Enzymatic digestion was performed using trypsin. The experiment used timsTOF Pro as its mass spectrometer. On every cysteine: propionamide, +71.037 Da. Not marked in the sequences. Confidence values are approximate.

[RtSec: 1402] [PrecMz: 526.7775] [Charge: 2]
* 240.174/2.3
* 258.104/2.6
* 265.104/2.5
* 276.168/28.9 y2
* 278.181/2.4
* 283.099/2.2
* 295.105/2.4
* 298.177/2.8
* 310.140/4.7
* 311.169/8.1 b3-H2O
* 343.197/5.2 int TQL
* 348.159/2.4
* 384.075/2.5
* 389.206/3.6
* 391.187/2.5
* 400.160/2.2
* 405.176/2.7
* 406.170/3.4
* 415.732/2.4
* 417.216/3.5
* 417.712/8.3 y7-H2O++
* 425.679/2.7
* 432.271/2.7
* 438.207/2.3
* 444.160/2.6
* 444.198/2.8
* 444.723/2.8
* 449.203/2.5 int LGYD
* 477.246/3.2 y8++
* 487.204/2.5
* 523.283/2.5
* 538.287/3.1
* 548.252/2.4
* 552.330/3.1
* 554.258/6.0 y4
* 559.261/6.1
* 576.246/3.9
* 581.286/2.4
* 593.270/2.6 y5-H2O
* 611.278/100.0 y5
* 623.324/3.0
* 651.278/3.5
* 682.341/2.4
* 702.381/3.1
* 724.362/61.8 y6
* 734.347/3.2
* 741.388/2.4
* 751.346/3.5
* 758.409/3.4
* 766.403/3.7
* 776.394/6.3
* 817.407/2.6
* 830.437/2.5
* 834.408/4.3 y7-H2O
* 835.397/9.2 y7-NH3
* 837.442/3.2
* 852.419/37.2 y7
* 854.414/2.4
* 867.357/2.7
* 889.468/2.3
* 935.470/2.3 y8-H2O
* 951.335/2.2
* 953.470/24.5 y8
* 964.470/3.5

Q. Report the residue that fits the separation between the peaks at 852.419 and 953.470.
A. The gap equals 101.051 and corresponds to threonine (T), which has a residue mass of 101.048.

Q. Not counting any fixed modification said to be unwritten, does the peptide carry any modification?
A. No.

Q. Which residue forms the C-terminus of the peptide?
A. Residue: arginine (R).

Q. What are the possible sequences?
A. VTQLGYDTR, 99%

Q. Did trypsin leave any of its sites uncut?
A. Zero missed sites.

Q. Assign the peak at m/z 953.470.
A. m/z 953.470 = y8; the last 8 residues (TQLGYDTR), charge 1+.